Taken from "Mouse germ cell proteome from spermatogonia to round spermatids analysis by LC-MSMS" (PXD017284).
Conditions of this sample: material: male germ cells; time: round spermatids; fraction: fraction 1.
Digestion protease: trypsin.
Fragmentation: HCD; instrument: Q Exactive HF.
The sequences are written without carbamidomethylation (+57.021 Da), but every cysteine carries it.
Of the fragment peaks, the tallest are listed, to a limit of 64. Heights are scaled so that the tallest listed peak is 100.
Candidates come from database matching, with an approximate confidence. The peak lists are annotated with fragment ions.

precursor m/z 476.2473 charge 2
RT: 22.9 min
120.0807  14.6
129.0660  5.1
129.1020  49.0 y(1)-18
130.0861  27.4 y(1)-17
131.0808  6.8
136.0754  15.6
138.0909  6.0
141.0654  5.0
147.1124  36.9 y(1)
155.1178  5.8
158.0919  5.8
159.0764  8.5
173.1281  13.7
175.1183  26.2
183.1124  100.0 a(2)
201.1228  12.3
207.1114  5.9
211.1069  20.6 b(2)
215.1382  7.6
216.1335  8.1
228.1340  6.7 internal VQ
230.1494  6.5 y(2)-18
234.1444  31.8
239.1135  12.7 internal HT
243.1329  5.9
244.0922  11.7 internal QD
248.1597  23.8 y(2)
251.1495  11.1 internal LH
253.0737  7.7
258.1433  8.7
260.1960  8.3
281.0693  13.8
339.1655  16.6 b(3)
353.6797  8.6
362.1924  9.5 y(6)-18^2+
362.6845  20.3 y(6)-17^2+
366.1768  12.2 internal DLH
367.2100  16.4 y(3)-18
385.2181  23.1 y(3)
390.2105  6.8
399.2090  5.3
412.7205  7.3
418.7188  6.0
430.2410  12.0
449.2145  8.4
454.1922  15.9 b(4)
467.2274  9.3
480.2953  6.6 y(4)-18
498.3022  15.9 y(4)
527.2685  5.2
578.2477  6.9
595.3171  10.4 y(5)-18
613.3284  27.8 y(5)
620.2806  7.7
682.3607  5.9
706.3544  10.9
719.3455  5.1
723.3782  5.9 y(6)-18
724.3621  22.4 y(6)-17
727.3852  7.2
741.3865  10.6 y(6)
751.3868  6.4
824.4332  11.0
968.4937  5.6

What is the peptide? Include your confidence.
  (pyro)-QVQDLHTK | 99%

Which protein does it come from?
Protein Hook homolog 1 (Hook1, Q8BIL5), residues 377 to 384.

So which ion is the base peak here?
m/z 183.1124 is identified as a(2), representing the first 2 residues (QV), charge 1+, minus CO.